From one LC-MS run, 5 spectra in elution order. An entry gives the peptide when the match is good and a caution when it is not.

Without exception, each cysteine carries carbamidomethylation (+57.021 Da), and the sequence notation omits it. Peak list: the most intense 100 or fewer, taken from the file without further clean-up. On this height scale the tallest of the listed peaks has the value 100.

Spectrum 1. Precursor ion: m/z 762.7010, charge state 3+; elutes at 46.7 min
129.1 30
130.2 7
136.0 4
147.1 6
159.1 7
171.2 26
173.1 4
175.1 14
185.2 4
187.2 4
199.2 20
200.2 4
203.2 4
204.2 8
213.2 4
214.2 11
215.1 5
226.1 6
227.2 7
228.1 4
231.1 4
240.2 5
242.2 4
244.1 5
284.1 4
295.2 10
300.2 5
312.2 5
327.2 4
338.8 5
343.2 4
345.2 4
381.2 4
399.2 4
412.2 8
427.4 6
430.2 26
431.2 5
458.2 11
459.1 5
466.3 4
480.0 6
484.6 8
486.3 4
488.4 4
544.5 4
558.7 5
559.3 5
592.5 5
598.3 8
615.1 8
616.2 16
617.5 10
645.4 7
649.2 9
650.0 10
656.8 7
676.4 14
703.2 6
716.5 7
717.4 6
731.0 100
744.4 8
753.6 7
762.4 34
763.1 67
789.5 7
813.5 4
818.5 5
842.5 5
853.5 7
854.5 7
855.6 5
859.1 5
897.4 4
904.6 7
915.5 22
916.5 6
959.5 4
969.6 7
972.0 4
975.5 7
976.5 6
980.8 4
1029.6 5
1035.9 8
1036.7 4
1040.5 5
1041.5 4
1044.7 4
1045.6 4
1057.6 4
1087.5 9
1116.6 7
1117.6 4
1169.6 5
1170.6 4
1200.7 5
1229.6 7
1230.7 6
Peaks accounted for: y1 at 147.1; y2 at 204.2; y4 at 430.2; y5 at 616.2; y8 at 915.5; y8²⁺ at 458.2; y9 at 1029.6; y11 at 1229.6; b2 at 199.2; b3 at 327.2; b10 at 1057.6; y1-H2O at 129.1; y4-H2O at 412.2; y5-H2O at 598.3; y8-H2O at 897.4; a2 at 171.2; W immonium at 159.1; y4 isotope at 431.2; y8 isotope at 916.5; y11 isotope at 1230.7
Suggested sequence: VVQDDGSEKVVTNPSDWPEGK 0.99
Neutral mass: 2285.081 Da

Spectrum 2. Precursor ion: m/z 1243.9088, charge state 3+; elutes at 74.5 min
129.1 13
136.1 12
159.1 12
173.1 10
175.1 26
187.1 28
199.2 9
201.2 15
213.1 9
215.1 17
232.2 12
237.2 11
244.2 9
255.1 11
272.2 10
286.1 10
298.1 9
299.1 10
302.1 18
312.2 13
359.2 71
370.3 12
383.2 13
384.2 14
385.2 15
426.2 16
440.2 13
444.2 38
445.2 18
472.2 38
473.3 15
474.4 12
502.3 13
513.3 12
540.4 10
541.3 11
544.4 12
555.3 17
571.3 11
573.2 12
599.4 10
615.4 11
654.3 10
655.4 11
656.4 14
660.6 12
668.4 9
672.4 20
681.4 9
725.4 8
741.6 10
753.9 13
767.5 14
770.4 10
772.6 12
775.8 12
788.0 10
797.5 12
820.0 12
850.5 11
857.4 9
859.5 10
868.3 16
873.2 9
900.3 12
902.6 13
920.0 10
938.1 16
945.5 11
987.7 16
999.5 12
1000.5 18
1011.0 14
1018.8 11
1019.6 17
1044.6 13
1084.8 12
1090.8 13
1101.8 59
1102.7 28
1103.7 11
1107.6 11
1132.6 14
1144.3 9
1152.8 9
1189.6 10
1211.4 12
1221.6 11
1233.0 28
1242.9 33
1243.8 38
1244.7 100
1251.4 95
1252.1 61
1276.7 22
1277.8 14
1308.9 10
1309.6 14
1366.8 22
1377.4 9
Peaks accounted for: y1 at 175.1; y6 at 725.4; y17²⁺ at 1044.6; y22²⁺ at 1251.4; b2 at 187.1; b3 at 302.1; b4 at 359.2; b5 at 472.2; b6 at 571.3; b7 at 672.4; b10 at 999.5; y3-H2O at 385.2; b7-H2O at 654.3; a2 at 159.1; y2-H2O or b6²⁺ at 286.1; a5 or b9²⁺ at 444.2; Y immonium at 136.1; b5 isotope at 473.3
Suggested sequence: DADGIVTLTLDDPTGSANVMNEHYKESMHNAVER 0.90
Neutral mass: 3728.705 Da

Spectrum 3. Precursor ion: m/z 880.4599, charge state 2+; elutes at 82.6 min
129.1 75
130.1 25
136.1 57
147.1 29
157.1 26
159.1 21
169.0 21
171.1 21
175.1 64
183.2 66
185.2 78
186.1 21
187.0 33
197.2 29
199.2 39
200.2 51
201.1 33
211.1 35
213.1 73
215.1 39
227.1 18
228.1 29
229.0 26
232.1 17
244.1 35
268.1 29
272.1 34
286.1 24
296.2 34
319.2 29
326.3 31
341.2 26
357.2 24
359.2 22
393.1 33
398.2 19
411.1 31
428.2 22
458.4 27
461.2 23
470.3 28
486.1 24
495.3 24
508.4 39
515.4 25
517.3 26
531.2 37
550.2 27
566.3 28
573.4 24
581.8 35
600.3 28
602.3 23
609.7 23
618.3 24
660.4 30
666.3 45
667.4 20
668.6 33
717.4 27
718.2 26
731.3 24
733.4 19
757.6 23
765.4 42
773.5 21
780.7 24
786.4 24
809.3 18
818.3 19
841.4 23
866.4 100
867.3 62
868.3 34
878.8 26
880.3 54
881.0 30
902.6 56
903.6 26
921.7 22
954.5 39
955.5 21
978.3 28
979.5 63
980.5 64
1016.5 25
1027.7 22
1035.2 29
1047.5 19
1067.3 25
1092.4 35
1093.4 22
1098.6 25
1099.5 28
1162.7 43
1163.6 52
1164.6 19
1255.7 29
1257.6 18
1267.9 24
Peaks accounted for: y1 at 175.1; y3 at 393.1; y4 at 508.4; y6 at 666.3; y7 at 765.4; y8 at 902.6; y9 at 1016.5; y10 at 1163.6; y12²⁺ at 660.4; b2 at 213.1; b3 at 326.3; y1-H2O at 157.1; y2-H2O at 228.1; b8-NH3 at 841.4; a2 at 185.2; a5 at 470.3; y6 isotope at 667.4; y8 isotope at 903.6; y10 isotope at 1164.6
Suggested sequence: VLLDGVFNHVGTDFAR 0.99
Neutral mass: 1758.905 Da

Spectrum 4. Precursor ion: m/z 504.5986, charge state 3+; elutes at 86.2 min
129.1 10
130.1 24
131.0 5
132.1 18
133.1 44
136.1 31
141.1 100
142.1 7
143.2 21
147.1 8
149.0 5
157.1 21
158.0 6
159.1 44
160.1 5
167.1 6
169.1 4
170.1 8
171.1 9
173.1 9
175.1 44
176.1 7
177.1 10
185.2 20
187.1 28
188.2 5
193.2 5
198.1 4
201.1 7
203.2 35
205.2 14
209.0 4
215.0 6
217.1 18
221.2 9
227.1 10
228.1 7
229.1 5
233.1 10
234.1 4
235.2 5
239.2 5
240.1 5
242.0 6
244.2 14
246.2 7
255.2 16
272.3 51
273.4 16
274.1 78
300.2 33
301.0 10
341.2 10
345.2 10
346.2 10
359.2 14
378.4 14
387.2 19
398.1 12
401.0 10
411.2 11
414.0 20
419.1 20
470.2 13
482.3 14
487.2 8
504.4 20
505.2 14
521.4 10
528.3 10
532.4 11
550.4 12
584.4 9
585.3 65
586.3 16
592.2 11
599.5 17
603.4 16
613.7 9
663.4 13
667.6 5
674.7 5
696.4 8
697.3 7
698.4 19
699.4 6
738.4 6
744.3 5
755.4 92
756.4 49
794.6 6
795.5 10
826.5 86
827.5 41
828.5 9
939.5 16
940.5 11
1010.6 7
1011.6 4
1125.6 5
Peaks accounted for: y1 at 175.1; y2 at 272.3; y3 at 387.2; y11²⁺ at 613.7; b2 at 173.1; b11 at 1125.6; y1-H2O at 157.1; y2-NH3 at 255.2; b4-H2O at 398.1
Suggested sequence: ATNEQVANIIADPR 0.65
Neutral mass: 1510.774 Da

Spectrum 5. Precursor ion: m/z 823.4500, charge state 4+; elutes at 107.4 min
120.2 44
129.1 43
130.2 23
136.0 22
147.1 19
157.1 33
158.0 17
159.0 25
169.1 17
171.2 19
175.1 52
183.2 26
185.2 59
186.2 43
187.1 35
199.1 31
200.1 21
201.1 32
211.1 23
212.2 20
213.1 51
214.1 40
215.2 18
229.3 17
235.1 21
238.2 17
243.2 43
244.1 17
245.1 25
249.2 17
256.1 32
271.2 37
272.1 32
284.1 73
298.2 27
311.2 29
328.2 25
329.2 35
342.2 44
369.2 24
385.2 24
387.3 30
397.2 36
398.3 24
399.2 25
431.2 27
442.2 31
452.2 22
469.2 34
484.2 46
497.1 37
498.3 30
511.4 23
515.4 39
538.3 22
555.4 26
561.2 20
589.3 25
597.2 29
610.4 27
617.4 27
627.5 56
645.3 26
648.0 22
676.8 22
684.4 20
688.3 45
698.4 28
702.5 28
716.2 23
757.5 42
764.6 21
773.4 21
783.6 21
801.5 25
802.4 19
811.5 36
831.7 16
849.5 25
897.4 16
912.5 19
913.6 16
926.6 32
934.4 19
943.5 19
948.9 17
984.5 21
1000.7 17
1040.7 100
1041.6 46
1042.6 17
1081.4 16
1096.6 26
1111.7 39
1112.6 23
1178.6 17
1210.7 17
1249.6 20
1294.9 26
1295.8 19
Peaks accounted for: y1 at 147.1; y4 at 515.4; y6 at 757.5; y7 at 943.5; y8 at 1040.7; y9 at 1111.7; y10 at 1210.7; b2 at 185.2; b3 at 298.2; b4 at 369.2; b6 at 555.4; b7 at 702.5; b8 at 801.5; y3-NH3 at 385.2; b7-H2O at 684.4; a2 at 157.1; a8 at 773.4; F immonium at 120.2; W immonium at 159.0; y8 isotope at 1041.6; y9 isotope at 1112.6
Suggested sequence: LALAGEFVPDAVNVGGGVVGEEVAPWLELVRK 0.90
Neutral mass: 3289.771 Da

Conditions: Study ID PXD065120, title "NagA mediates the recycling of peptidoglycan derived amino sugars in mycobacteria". Source species: Mycolicibacterium smegmatis. Conditions of this sample: material: whole cells; medium: Middlebrook 7H9; time: mid-exponential phase (OD600 0.8); genotype: wild type. The digest was prepared with trypsin. The instrument used was Orbitrap Fusion. Expect fragment mass errors of up to 0.5 m/z.